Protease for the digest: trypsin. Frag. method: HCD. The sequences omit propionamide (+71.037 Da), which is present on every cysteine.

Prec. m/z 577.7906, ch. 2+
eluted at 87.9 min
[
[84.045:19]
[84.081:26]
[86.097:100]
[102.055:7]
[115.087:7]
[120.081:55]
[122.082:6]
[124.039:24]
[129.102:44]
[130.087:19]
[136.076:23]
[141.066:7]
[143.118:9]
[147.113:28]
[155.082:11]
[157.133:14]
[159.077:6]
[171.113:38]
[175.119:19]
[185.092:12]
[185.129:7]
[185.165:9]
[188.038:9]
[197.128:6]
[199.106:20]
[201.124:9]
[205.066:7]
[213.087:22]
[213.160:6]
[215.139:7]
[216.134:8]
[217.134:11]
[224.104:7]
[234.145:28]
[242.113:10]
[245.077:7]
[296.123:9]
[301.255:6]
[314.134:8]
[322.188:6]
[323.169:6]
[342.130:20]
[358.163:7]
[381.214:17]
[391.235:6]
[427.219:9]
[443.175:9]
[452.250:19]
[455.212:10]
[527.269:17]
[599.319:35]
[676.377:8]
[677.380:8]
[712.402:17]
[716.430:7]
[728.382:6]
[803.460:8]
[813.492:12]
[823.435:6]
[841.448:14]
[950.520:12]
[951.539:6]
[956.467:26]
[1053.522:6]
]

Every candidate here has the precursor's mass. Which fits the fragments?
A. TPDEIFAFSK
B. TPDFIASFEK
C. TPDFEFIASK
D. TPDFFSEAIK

TPDEIFAFSK, listed as A. For the b and y ions, the match counts are 13 for A, 7 for B, 8 for C and 7 for D.

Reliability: 99%
Labelled peaks:
y(1): 147.113
y(2): 234.145
y(3): 381.214
y(4): 452.250
y(5): 599.319
y(6): 712.402
y(7): 841.448
y(8): 956.467
y(9): 1053.522
y(9)++: 527.269
b(2): 199.106
b(3): 314.134
b(4): 443.175
y(1)-H2O: 129.102
y(1)-NH3: 130.087
y(2)-H2O: 216.134
y(7)-H2O: 823.435
b(3)-H2O: 296.123
a(2): 171.113
int PD-CO: 185.092
int PD: 213.087
int DE: 245.077
int PDE: 342.130
int DEI: 358.163
int PDEI: 455.212
imm(E-H2O): 84.045
imm(K-NH3): 84.081
imm(L/I): 86.097
imm(E): 102.055
imm(F): 120.081